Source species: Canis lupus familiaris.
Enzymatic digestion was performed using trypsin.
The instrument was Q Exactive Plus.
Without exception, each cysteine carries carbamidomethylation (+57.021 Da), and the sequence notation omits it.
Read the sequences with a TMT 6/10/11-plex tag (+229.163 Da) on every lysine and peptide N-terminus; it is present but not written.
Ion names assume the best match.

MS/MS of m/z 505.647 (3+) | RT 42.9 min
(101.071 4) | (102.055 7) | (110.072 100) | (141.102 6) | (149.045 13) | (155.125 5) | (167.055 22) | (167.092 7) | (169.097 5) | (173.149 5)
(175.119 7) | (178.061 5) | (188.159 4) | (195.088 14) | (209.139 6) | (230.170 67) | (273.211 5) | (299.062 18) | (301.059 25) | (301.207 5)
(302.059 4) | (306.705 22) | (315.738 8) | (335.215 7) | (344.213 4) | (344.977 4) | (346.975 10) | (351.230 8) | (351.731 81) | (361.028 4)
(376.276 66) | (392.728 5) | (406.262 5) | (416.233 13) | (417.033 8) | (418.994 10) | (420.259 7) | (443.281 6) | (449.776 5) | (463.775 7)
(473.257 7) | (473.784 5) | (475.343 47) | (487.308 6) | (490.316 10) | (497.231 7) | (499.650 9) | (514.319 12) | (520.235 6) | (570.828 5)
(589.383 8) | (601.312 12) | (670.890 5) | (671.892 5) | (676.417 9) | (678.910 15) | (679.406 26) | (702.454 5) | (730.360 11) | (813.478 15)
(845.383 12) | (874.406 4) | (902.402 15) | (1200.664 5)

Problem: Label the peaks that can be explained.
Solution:
ion	m/z
y1 +K	376.28
y2 +N	490.32
y3 +V	589.38
y4 +S	676.42
y5 +H	813.48
b2 +KD	702.45
b2++	351.73
b3++ +H	420.26
b4++ +S	463.78
H immonium	110.07
intact tag	230.17

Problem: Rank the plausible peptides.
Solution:
1. KDHSVNK: 99%

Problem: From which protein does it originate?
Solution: Lymphocyte antigen 6H (LY6H, A0A8I3RYC5), residues 359 to 365.